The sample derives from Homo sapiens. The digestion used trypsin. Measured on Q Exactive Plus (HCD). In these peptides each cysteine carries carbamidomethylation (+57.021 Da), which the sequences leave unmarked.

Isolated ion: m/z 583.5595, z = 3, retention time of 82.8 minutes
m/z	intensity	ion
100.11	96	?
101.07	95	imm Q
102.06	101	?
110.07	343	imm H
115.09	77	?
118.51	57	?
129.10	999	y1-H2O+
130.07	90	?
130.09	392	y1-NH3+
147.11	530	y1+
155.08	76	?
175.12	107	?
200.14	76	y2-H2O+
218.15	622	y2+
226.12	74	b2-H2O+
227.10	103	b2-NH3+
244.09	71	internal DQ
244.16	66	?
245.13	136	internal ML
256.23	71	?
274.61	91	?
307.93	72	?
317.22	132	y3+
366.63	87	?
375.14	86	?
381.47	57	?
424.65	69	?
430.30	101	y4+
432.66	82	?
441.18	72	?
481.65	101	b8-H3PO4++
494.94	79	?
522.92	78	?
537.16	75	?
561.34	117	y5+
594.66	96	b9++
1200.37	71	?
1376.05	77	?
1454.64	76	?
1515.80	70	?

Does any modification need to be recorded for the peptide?
Yes, modified as follows: phosphorylation on S4 and phosphorylation on S6.

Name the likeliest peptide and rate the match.
KDHS(ph)DS(ph)DDQMLVAK - 99%

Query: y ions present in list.
y1, y2, y3, y4 and y5.